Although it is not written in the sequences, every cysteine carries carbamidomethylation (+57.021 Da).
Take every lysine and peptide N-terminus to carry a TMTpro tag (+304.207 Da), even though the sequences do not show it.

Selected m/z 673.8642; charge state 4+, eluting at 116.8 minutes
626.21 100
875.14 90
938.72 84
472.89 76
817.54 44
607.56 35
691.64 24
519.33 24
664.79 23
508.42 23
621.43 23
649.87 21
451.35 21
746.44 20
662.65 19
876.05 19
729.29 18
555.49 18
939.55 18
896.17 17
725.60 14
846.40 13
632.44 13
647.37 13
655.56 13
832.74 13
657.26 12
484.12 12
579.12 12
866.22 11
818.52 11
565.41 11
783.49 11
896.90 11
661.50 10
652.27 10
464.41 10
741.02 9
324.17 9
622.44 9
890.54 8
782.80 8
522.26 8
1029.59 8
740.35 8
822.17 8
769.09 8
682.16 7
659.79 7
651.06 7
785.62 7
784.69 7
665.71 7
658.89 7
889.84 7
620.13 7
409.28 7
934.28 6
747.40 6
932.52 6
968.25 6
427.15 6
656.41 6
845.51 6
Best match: no confident match

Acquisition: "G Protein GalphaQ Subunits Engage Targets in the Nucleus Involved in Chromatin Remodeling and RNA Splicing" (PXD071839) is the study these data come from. Organism(s): Homo sapiens. The sample: strain: HEK293A; material: cells; extract: streptavidin pulldown of biotinylated proteins; multiplexed conditions: Galphaq(Q209L)-TurboID, Galphaq(wild type)-TurboID, TurboID-CaaX control. Digestion protease: trypsin. Instrument used: Orbitrap Fusion. Fragmentation used: CID. Fragments were measured at unit resolution, so match them within 0.5 m/z.